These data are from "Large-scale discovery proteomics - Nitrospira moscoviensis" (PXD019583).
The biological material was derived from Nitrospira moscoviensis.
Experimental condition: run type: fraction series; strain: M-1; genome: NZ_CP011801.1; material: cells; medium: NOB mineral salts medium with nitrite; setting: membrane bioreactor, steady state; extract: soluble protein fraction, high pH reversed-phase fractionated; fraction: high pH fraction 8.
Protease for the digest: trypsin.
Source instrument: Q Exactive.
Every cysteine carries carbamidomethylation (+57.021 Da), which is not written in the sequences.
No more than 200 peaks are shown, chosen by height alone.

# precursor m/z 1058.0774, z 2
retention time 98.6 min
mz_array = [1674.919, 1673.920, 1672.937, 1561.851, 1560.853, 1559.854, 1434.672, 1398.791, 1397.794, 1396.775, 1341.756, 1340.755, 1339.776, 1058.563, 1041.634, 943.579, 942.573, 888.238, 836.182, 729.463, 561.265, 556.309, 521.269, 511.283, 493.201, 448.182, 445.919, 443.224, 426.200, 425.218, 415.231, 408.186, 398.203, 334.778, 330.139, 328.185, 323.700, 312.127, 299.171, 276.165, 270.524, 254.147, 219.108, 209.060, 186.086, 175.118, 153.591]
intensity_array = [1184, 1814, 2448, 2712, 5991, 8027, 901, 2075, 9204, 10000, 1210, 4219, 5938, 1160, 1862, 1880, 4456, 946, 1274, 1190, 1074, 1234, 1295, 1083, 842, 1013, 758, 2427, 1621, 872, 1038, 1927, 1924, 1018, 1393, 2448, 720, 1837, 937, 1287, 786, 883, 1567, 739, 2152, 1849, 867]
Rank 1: GSGQLLYGPSNVGGVLNLITR
Chance of being right: 0.99
Calculated monoisotopic mass: 2114.1484 Da | Precursor mass error: -3.9 ppm | Bond coverage: 10 of 20 | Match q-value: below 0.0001 | Protein match: Iron(III) dicitrate transport protein FecA (fecA, A0A0K2G9R9) | Protein positions: 208-228 | Organism: Nitrospira moscoviensis | Stretches of unproven order: G1-Q4, P9-N11, G13-V15, L16-I19
Peak annotations:
ion	m/z
y1	175.118
internal GQ	186.086
y2	276.165
internal GQL	299.171
b4-H2O	312.127
b4	330.139
internal PSNV	398.203
a5	415.231
b5-H2O	425.218
b5-NH3	426.200
b5	443.224
b6	556.309
y6	729.463
y9	942.573
y9 isotope	943.579
y10	1041.634
y13	1339.776
y14	1396.775
y15	1559.854
y15 isotope	1560.853
y15 2nd isotope	1561.851
y16	1672.937